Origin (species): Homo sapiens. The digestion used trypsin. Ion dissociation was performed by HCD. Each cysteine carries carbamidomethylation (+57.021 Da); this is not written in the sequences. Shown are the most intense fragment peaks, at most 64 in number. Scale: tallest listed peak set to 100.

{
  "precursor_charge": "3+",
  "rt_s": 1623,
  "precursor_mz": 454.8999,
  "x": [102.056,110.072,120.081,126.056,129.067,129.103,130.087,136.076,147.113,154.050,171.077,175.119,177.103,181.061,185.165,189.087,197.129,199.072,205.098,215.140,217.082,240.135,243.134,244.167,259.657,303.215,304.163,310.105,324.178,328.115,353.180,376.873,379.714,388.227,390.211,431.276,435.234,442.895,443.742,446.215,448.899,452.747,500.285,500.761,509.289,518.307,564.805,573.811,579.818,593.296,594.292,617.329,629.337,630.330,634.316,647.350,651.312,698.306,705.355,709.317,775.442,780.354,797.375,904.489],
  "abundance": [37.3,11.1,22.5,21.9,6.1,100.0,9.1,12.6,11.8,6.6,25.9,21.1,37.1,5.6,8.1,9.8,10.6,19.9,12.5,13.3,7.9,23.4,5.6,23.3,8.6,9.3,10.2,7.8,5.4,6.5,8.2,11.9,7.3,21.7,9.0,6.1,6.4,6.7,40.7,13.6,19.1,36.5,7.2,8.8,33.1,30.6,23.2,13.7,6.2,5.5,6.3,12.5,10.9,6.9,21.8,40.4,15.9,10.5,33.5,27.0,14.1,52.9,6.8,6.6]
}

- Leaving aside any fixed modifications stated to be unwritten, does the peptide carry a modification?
  No modifications to list.

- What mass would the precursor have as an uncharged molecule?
  Mass (neutral) 1361.678 Da, computed as (m/z − 1.00728) × 3.

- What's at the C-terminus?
  The residue is lysine (K).

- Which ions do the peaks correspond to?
  - y1 +K, 147.113
- y2 +R, 303.215
- y3 +Q, 431.276
- y4 +S, 518.307
- y4^2, 259.657
- y5 +E, 647.350
- y5^2, 324.178
- y6 +K, 775.442
- y6^2, 388.227
- y7 +E, 904.489
- y7^2, 452.747
- y8^2 +I, 509.289
- y9^2 +E, 573.811
- y10^2 +S, 617.329
- b2 +ES, 217.082
- y1-H2O, 129.103
- y1-NH3, 130.087
- y5-H2O, 629.337
- y6-NH3^2, 379.714
- y7-H2O^2, 443.742
- y9-H2O^2, 564.805
- b2-H2O, 199.072
- b3-H2O, 328.115
- a1, 102.056
- a2, 189.087
- precursor-H2O^3, 448.899
- EI-CO internal, 215.140
- EI internal, 243.134

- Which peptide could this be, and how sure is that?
    ESEIEKESQRK | 0.99

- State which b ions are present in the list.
  b2.

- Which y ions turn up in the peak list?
  y1, y2, y3, y4, y5, y6, y7, y8, y9 and y10.